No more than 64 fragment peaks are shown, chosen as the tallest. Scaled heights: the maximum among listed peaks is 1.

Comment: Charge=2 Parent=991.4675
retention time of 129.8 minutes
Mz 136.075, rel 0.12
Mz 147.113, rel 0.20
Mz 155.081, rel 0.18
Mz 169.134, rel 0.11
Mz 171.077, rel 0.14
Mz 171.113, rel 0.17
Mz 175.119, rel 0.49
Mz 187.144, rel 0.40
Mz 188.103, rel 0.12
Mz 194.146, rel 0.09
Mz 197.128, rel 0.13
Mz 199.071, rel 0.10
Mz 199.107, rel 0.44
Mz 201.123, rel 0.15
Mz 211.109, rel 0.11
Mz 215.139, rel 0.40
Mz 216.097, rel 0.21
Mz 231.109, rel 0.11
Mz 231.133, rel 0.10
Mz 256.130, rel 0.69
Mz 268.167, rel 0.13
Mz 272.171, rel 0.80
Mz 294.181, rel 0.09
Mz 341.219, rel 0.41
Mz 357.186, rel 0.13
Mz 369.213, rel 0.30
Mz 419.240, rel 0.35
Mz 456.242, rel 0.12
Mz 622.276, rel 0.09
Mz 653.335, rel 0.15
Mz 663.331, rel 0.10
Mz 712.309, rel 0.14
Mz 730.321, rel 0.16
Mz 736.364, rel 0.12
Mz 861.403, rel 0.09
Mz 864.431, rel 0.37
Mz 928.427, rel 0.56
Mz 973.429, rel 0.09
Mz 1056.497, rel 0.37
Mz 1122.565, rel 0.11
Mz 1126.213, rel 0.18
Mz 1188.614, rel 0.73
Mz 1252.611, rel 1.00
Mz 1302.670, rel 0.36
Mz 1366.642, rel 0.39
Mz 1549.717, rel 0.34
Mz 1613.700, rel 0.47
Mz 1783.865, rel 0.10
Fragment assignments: 136.075 is Y immonium; 155.081 is internal-PG; 169.134 is internal-PV-CO; 171.113 is a2; 175.119 is y1; 197.128 is internal-PV; 199.107 is b2; 201.123 is internal-IS; 256.130 is b3; 268.167 is internal-PGI; 272.171 is y2; 341.219 is a4; 369.213 is b4; 419.240 is y3; 456.242 is b5; 653.335 is y5; 712.309 is b7-H2O; 730.321 is b7; 864.431 is y8-CH4SO; 928.427 is y8; 1056.497 is y9; 1188.614 is y11-CH4SO; 1252.611 is y11; 1366.642 is y12; 1549.717 is y14-CH4SO; 1613.700 is y14
Top hit: TPGISC[+57.0215]NPVQGAM[+15.9949]YAFPR, secure, 99%
Calculated mass: 1980.9186 Da | Explained intensity: 73% | Backbone bonds with an ion: 12 of 17 | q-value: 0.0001 | Organism: Taeniopygia guttata | Precursor neutral mass: 1980.920 Da | Order taken from the database: T1-P2, P8-V9, G11-M13, Y14-A15

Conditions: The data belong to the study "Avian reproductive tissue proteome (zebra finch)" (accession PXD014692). The analysed material came from Taeniopygia guttata. The sample: run type: fraction series; extract: RIPA buffer protein extract, SDS-PAGE in-gel tryptic digest. Proteolytic enzyme: trypsin. MS/MS on Q Exactive, fragmentation by HCD.